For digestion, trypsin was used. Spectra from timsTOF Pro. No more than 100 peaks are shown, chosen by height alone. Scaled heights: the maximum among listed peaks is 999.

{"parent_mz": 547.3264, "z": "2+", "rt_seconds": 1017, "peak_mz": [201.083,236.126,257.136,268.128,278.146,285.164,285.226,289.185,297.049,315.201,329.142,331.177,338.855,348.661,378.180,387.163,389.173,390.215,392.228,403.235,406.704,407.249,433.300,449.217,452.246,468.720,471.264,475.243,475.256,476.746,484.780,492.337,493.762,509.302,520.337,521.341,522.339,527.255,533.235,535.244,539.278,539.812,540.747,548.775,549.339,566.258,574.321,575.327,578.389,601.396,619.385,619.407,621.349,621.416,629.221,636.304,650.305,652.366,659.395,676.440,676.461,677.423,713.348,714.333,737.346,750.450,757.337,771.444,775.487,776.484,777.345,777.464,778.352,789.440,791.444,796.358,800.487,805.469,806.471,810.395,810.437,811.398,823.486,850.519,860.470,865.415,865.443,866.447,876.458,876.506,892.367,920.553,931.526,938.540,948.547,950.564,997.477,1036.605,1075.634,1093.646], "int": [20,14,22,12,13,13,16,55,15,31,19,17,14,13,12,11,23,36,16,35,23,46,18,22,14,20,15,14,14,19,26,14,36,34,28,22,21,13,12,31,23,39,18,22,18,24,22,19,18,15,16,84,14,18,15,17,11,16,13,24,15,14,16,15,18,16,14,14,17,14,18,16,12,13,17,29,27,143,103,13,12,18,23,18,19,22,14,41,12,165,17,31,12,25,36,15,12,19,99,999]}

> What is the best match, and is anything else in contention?
1) RHLLVGEAAK [very strong, 99%]

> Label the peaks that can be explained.
289.185: y3
392.228: y8-NH3++
403.235: b7++
407.249: b3
475.256: y5
492.337: a4
520.337: b4
574.321: y6
601.396: b5-H2O
619.407: b5
659.395: b6-NH3
676.440: b6
800.487: y8
805.469: b7
806.471: b7 isotope
876.506: b8
1093.646: parent

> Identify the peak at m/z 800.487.
m/z 800.487 is due to y8, that is, the last 8 residues (LLVGEAAK), charge 1+.

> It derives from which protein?
6-phosphogluconolactonase (pgl, Q9A6N1), residues 90 to 99.